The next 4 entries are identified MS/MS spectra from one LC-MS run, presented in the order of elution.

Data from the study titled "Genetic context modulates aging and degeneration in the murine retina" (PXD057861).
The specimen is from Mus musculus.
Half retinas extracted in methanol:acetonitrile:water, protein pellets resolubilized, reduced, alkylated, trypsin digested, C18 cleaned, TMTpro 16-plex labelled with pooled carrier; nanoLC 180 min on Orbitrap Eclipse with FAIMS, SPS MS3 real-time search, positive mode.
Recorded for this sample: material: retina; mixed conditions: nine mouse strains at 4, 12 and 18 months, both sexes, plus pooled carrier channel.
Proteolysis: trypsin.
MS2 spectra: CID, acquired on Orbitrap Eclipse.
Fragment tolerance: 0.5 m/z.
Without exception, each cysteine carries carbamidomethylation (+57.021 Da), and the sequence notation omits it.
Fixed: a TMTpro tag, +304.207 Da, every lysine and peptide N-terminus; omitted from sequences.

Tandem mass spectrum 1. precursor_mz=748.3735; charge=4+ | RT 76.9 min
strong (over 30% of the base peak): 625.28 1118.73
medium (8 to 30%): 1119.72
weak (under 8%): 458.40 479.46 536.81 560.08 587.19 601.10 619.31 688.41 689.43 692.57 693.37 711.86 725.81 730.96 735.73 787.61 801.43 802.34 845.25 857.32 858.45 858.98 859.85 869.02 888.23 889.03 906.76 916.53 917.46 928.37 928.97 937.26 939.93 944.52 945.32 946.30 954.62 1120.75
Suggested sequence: GYFEDRRPSANCDPYAVTEAIVR [0.99]
Modifications: only the fixed ones
Precursor mass error: -0.9 ppm
Share of listed intensity explained: 68%
Bonds covered: 7 of 22
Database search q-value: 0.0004
Annotation: 688.41 is y6, 787.61 is y7, 858.45 is y8, 1118.73 is y10, 801.43 is b4, 916.53 is b5, 536.81 is b6++, 937.26 is b13++, 625.28 is b13+++, 689.43 is y6 isotope, 802.34 is b4 isotope, 917.46 is b5 isotope, 1119.72 is y10 isotope

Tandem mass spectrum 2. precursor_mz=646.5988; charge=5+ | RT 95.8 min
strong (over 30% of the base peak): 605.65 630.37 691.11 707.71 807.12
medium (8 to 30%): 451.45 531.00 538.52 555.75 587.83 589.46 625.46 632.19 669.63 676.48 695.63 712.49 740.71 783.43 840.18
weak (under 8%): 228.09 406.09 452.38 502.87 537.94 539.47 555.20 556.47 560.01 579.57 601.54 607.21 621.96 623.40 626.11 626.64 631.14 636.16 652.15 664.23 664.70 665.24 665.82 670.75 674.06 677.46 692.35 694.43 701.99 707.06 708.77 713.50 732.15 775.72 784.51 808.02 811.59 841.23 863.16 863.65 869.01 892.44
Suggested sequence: KKPAGPSVSELIVQAVSSSK [0.99]
Modifications: only the fixed ones
Precursor mass error: -0.7 ppm
Share of listed intensity explained: 43%
Bonds covered: 10 of 19
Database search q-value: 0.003
Protein: Histone H1.1 (H1-1, P43275)
Position in protein: 35-54
Protein's organism: Mus musculus
Annotation: 451.45 is y1, 538.52 is y2, 625.46 is y3, 712.49 is y4, 811.59 is y5, 555.75 is y8++, 669.63 is b4++, 632.19 is b10+++, 707.71 is b12+++, 740.71 is b13+++, 783.43 is b14+++, 807.12 is b15+++, 452.38 is y1 isotope, 539.47 is y2 isotope, 713.50 is y4 isotope

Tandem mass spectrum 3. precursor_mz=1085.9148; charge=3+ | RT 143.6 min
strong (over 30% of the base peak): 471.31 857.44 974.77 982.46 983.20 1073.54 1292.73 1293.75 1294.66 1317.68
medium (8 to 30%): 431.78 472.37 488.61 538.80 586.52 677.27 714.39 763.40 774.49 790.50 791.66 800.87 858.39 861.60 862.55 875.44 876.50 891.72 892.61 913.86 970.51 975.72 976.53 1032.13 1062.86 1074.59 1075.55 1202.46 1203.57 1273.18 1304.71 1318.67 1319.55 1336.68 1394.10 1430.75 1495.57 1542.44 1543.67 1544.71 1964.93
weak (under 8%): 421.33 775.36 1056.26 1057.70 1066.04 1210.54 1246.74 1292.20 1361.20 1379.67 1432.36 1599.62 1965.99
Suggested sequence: LSTAIALTGCPPLLLLDEPTTGMDPQAR [0.99]
Modifications: only the fixed ones
Precursor mass error: +0.3 ppm
Share of listed intensity explained: 62%
Bonds covered: 15 of 27
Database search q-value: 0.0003
Protein: Retinal-specific phospholipid-transporting ATPase ABCA4 (Abca4, O35600)
Position in protein: 2078-2105
Protein's organism: Mus musculus
Annotation: 471.31 is y4, 586.52 is y5, 774.49 is y7, 875.44 is y8, 1073.54 is y10, 1202.46 is y11, 1317.68 is y12, 1430.75 is y13, 982.46 is y18++, 1062.86 is y19++, 677.27 is b4, 790.50 is b5, 861.60 is b6, 974.77 is b7, 1292.73 is b10, 857.44 is b14++, 913.86 is b15++, 970.51 is b16++, 763.40 is y14-H2O++, 1057.70 is b8-H2O, 472.37 is y4 isotope, 775.36 is y7 isotope, 862.55 is b6 isotope, 876.50 is y8 isotope, 975.72 is b7 isotope, 1074.59 is y10 isotope, 1203.57 is y11 isotope, 1293.75 is b10 isotope, 1318.67 is y12 isotope

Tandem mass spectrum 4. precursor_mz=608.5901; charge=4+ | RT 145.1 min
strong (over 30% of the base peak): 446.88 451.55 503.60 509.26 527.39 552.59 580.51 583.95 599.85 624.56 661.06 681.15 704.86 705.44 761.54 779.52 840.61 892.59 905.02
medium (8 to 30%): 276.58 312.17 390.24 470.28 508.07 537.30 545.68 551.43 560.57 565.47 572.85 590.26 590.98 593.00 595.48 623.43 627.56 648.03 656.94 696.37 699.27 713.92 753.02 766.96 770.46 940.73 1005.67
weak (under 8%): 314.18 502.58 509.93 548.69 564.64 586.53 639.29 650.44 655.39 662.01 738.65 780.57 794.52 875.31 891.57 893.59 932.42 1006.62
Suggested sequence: TMLELLNQLDGFEATK [0.99]
Modifications: only the fixed ones
Precursor mass error: -0.5 ppm
Share of listed intensity explained: 42%
Bonds covered: 14 of 15
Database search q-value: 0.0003
Protein: 26S proteasome regulatory subunit 8 (Psmc5, P62196)
Position in protein: 272-287
Protein's organism: Mus musculus
Annotation: 451.55 is y1, 552.59 is y2, 623.43 is y3, 593.00 is y8++, 656.94 is y9++, 713.92 is y10++, 770.46 is y11++, 891.57 is y13++, 537.30 is b2, 650.44 is b3, 779.52 is b4, 892.59 is b5, 1005.67 is b6, 624.56 is b8++, 681.15 is b9++, 738.65 is b10++, 766.96 is b11++, 840.61 is b12++, 905.02 is b13++, 940.73 is b14++, 648.03 is y9-H2O++, 509.26 is a2, 761.54 is b4-H2O or y11-H2O++, 780.57 is b4 isotope, 893.59 is b5 isotope, 1006.62 is b6 isotope